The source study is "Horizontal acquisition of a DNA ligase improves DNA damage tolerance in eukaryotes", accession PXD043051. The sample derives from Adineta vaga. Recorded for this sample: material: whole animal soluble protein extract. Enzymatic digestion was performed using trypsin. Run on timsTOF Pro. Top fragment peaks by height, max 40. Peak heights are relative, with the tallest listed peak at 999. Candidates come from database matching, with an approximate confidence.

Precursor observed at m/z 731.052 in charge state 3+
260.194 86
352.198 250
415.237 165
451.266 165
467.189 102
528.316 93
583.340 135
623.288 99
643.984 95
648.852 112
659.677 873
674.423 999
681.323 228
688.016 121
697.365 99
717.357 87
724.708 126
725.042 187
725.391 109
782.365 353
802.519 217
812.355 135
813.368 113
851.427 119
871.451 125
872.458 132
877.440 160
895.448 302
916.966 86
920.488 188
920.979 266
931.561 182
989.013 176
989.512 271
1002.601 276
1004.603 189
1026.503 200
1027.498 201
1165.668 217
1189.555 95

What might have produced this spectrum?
{"TLHVDDTIMYAEKPGFLLK": "very strong"}

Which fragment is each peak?
260.194 is y(2); 674.423 is y(6); 802.519 is y(7); 931.561 is y(8); 1002.601 is y(9); 1165.668 is y(10); 583.340 is y(10)++; 648.852 is y(11)++; 920.488 is y(16)++; 989.013 is y(17)++; 659.677 is y(17)+++; 352.198 is b(3); 451.266 is b(4); 681.323 is b(6); 782.365 is b(7); 895.448 is b(8); 1026.503 is b(9); 1189.555 is b(10); 877.440 is b(8)-H2O; 725.042 is parent-H2O+++; 725.391 is parent-NH3+++; 415.237 is internal PGFL; 467.189 is internal HVDD; 528.316 is internal PGFLL; 989.512 is y(17)++ M+1; 1027.498 is b(9) M+1